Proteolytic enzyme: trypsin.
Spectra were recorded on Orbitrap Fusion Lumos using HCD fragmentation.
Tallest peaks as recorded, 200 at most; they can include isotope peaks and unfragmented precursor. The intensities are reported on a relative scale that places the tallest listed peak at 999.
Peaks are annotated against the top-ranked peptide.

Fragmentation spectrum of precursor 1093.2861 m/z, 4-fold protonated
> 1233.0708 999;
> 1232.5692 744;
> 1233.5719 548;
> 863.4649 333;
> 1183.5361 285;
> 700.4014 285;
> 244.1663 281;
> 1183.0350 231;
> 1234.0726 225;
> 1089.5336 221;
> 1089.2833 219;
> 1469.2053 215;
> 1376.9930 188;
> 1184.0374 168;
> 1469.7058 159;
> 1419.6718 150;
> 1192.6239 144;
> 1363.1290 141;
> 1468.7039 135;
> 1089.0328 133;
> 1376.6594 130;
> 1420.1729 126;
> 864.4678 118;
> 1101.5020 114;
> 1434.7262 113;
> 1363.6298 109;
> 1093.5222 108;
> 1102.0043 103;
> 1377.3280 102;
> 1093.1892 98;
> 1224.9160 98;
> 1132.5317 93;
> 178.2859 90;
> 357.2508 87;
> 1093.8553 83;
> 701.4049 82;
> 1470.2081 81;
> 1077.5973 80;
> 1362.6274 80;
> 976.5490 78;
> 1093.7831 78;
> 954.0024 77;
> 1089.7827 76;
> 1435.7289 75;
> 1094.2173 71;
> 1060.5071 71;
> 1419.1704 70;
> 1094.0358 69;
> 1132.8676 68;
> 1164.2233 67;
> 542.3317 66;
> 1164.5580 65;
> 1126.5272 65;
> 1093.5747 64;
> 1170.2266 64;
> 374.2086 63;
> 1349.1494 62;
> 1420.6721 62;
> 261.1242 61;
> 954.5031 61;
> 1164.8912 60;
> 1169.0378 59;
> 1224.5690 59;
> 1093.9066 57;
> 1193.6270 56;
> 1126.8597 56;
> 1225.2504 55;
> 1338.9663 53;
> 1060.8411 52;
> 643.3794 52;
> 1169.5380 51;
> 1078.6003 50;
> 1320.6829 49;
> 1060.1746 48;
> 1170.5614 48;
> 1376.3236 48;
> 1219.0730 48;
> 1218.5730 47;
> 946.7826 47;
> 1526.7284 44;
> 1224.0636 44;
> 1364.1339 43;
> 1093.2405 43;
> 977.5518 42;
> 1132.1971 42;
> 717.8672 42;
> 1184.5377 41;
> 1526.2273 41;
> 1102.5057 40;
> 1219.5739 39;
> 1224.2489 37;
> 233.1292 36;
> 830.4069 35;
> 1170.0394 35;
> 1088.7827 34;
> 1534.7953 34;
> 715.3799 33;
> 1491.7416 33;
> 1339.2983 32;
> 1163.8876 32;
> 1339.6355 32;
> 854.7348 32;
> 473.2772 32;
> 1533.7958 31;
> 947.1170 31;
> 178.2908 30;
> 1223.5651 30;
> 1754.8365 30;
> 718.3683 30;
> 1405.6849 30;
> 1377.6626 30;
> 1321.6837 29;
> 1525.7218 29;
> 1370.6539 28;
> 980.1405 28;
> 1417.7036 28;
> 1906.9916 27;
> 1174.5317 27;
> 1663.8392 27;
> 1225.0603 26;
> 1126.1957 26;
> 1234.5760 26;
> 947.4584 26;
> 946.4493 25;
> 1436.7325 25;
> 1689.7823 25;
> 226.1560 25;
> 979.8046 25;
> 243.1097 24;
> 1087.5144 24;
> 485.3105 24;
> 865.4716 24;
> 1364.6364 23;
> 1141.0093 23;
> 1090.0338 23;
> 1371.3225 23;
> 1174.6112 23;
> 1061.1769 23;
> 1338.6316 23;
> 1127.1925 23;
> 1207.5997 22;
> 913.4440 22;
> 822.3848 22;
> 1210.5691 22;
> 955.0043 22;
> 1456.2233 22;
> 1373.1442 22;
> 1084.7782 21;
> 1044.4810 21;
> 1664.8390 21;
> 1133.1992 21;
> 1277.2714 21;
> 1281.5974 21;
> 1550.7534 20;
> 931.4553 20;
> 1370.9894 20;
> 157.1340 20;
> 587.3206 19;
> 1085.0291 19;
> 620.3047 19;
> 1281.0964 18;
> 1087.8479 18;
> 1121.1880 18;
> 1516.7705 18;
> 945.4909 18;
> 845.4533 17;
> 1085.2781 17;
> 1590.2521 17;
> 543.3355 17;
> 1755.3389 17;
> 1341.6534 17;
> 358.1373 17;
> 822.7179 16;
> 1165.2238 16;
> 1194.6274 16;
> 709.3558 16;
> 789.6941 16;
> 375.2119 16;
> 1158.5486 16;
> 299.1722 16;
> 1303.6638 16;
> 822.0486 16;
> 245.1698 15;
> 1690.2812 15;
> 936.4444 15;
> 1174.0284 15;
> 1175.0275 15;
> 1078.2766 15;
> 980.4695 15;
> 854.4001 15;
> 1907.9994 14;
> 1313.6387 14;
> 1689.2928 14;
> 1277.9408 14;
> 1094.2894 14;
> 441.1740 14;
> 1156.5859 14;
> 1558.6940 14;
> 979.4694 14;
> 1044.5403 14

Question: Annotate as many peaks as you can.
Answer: y2 +PK 244.1663; y3 +L 357.2508; y4 +Q 485.3105; y5 +G 542.3317; y6 +T 643.3794; y7 +G 700.4014; y8 +Y 863.4649; y9 +L 976.5490; y10 +T 1077.5973; y11 +D 1192.6239; y12 +Q 1320.6829; y13 +N 1434.7262; y13++ 717.8672; y14 +V 1533.7958; y17 +PYL 1906.9916; y17++ 954.0024; b10 1156.5859; b16++ 936.4444; b18++ +SE 1044.4810; b19++ +N 1101.5020; b20++ +Y 1183.0350; b21++ +V 1232.5692; b21+++ 822.0486; b22++ +P 1281.0964; b22+++ 854.4001; b23++ +Y 1362.6274; b24++ +L 1419.1704; b24+++ 946.4493; b25++ +V 1468.7039; b25+++ 979.4694; b26++ +N 1525.7218; b27+++ +Q 1060.1746; b29+++ +DT 1132.1971; b31+++ +LY 1224.2489; b35+++ 1338.6316; b36+++ +L 1376.3236; y2-H2O 226.1560; y8-H2O 845.4533; y11-H2O 1174.6112; y12-NH3 1303.6638; y13-NH3 1417.7036; y13-NH3++ 709.3558; y14-NH3 1516.7705; y17-NH3++ 945.4909; b20-H2O++ 1174.0284; b20-NH3++ 1174.5317; b21-H2O++ 1223.5651; b29-NH3++ 1689.2928; a2 157.1340; prec-H2O++++ 1088.7827; prec-NH3++++ 1089.0328; int(PY-CO) 233.1292; int(NQ) 243.1097; int(PY) 261.1242; int(GQL) 299.1722; int(NQD) 358.1373; int(PYL) 374.2086; int(VPYL) 473.2772; int(PYLVN) 587.3206; int(PYLVNQ) 715.3799; y2 M+1 245.1698; int(PYL) M+1 375.2119; y5 M+1 543.3355; y7 M+1 701.4049; y13++ M+1 718.3683; b21+++ M+1 822.3848; b21+++ M+2 822.7179; b22+++ M+1 854.7348; y8 M+1 864.4678; y8 M+2 865.4716; b24+++ M+1 946.7826; b24+++ M+2 947.1170; b24+++ M+3 947.4584; y17++ M+1 954.5031; y17++ M+2 955.0043; y9 M+1 977.5518; b25+++ M+1 979.8046; b25+++ M+2 980.1405; b25+++ M+3 980.4695; b27+++ M+1 1060.5071; b27+++ M+2 1060.8411; b27+++ M+3 1061.1769; y10 M+1 1078.6003; prec-NH3++++ M+1 1089.2833; prec-NH3++++ M+2 1089.5336; prec-NH3++++ M+3 1089.7827; b19++ M+1 1102.0043; b19++ M+2 1102.5057; b29+++ M+1 1132.5317; b29+++ M+2 1132.8676; b29+++ M+3 1133.1992; b20-NH3++ M+1 1175.0275; b20++ M+1 1183.5361; b20++ M+2 1184.0374; b20++ M+3 1184.5377; y11 M+1 1193.6270; y11 M+2 1194.6274; b21-H2O++ M+1 1224.0636; b21-H2O++ M+2 1224.5690; b21-H2O++ M+3 1225.0603; b21++ M+1 1233.0708; b21++ M+2 1233.5719; b21++ M+3 1234.0726; b22++ M+1 1281.5974; y12 M+1 1321.6837; b35+++ M+1 1338.9663; b35+++ M+2 1339.2983; b35+++ M+3 1339.6355; b23++ M+1 1363.1290; b23++ M+2 1363.6298; b23++ M+3 1364.1339; b36+++ M+1 1376.6594; b36+++ M+2 1376.9930; b36+++ M+3 1377.3280; b24++ M+1 1419.6718; b24++ M+2 1420.1729; b24++ M+3 1420.6721; y13 M+1 1435.7289; y13 M+2 1436.7325; b25++ M+1 1469.2053; b25++ M+2 1469.7058; b25++ M+3 1470.2081; b26++ M+1 1526.2273; b26++ M+2 1526.7284; y14 M+1 1534.7953; b29-NH3++ M+1 1689.7823; b29-NH3++ M+2 1690.2812; y17 M+1 1907.9994

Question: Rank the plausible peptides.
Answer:
  ALSQFMLDLHTEQHGYSENYVPYLVNQDTLYGTGQLPK - very high, 99%

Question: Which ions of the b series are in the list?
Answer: b10, b16, b18, b19, b20, b21, b22, b23, b24, b25, b26, b27, b29, b31, b35 and b36.

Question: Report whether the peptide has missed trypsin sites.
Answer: Missed cleavages: none.

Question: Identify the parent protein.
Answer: Serine--tRNA ligase (serS, P0A8L3), residues 175 to 212.

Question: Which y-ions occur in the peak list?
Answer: y2, y3, y4, y5, y6, y7, y8, y9, y10, y11, y12, y13, y14 and y17.